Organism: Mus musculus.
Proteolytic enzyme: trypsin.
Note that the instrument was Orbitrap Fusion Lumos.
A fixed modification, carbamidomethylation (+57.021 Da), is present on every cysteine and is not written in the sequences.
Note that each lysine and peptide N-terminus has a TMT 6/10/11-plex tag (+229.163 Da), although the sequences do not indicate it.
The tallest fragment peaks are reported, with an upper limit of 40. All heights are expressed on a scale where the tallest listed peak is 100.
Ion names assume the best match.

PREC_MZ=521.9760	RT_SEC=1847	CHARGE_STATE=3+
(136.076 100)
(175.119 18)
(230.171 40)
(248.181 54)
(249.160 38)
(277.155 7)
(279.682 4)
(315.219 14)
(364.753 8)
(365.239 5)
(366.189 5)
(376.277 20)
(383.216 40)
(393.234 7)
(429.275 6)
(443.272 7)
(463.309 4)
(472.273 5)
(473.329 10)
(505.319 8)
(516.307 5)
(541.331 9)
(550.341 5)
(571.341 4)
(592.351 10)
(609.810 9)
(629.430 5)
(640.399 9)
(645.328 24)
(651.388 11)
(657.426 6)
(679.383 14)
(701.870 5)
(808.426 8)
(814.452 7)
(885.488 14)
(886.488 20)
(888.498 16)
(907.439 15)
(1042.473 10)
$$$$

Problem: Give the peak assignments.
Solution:
  230.171 cleaved tag
  376.277 y1
  679.383 y4
  592.351 y3
  541.331 b3-NH3
  640.399 b4-NH3
  505.319 y2
  808.426 y5
  443.272 b6^2
  657.426 b4
  629.430 a4
  279.682 b3^2

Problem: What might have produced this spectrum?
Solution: RATVVESSEK
Match probability: 99%